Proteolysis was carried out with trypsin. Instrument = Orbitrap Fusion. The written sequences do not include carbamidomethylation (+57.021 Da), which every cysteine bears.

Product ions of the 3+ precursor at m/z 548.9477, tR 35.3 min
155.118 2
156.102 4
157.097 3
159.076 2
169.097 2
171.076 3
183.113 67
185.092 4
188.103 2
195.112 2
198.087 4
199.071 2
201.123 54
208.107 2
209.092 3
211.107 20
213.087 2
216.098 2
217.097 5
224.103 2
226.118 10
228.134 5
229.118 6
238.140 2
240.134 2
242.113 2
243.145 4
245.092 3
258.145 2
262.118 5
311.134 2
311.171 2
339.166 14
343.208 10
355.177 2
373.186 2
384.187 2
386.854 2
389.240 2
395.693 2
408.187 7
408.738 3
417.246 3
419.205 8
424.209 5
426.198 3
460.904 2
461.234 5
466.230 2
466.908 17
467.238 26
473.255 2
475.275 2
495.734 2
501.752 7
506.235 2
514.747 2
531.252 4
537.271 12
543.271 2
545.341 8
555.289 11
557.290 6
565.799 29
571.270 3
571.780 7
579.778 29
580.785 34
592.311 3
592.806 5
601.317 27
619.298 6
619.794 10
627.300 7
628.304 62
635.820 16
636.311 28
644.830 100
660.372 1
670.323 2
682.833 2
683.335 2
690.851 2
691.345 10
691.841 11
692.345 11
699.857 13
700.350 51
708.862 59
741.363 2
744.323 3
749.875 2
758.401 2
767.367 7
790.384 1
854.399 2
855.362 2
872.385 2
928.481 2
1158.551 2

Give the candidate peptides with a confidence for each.
EVQSAGQERDRLEK (99%)

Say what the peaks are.
159.076  internal SA
188.103  internal QS-CO
198.087  internal QS-H2O
201.123  a2+
211.107  b2-H2O+
216.098  internal QS
228.134  internal VQ
229.118  b2+
258.145  y2-H2O+
339.166  b3-H2O+
389.240  y3+
408.738  y6++
426.198  b4-H2O+
473.255  y7++
543.271  parent-NH3+++
545.341  y4+
557.290  y9-NH3++
565.799  y9++
592.311  y10-H2O++
592.806  y10-NH3++
601.317  y10++
619.794  b11-H2O++
635.820  y11-H2O++
636.311  y11-NH3++
644.830  y11++
660.372  y5+
699.857  y12-H2O++
700.350  y12-NH3++
708.862  y12++
741.363  b13-NH3++
749.875  b13++
758.401  y13++
928.481  y7-NH3+

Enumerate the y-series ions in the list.
y3, y4, y5, y6, y7, y9, y10, y11, y12 and y13.